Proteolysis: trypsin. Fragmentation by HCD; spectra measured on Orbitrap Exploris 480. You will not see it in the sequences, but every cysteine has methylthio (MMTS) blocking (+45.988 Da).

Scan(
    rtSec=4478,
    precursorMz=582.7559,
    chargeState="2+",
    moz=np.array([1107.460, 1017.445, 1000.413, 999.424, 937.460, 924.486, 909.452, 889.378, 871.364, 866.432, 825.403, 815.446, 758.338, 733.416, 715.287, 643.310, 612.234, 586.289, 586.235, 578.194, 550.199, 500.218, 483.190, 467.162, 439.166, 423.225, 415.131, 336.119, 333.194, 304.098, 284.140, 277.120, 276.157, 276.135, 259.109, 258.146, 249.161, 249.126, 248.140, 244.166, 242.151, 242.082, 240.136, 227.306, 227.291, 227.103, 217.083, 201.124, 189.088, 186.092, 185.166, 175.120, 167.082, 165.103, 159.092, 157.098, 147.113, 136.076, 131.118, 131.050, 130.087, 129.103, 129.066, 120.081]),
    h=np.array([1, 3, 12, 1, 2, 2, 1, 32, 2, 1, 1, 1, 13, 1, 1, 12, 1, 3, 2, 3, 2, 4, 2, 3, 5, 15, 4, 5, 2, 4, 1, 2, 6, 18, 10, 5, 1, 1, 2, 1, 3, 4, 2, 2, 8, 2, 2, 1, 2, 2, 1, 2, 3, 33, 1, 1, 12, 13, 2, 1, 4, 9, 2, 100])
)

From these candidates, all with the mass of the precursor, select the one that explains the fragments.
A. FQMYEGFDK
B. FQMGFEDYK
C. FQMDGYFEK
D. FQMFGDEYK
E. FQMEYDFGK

The answer is C, FQMDGYFEK. Matched b and y ions per candidate: 5 for A, 5 for B, 9 for C, 5 for D and 5 for E.

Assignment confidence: firm, 99%
Identified fragments:
120.081 → imm. F
889.378 → y7
276.135 → b2
423.225 → y3
758.338 → y6
136.076 → imm. Y
147.113 → y1
643.310 → y5
1000.413 → y8-NH3
259.109 → b2-NH3
129.103 → y1-H2O
276.157 → y2
336.119 → DGY internal
258.146 → y2-H2O
500.218 → y8-H2O++
304.098 → MDG internal
130.087 → y1-NH3
467.162 → MDGY internal
586.289 → y4
1017.445 → y8
483.190 → DGYF internal
277.120 → FE internal
248.140 → a2
871.364 → y7-H2O
249.126 → FE-CO internal
999.424 → y8-H2O